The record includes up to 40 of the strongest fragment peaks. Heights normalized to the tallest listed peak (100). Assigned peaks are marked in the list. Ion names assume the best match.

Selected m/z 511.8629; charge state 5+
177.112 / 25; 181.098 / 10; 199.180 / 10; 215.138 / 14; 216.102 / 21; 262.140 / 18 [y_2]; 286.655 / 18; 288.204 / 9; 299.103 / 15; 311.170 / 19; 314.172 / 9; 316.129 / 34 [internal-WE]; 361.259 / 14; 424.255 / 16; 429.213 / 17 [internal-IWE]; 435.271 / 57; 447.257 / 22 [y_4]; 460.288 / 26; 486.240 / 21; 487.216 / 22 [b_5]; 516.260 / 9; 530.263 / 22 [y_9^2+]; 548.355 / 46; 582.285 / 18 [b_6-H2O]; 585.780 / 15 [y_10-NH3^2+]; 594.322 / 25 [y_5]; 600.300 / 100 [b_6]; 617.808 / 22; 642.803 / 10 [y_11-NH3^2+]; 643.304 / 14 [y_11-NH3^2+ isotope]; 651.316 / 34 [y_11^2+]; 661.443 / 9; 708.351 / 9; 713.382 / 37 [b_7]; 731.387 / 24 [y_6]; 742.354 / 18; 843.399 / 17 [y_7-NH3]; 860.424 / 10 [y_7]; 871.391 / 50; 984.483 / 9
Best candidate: GGKEDLIWELLNQAQEHFGKDK, probable, 90%
Mods: none
Monoisotopic mass: 2554.2816 Da
Explained intensity: 49%
Backbone bonds with an ion: 10 of 21
Observed mass: 2554.278 Da

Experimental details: Species sampled: Homo sapiens. Spectra were acquired by HCD fragmentation.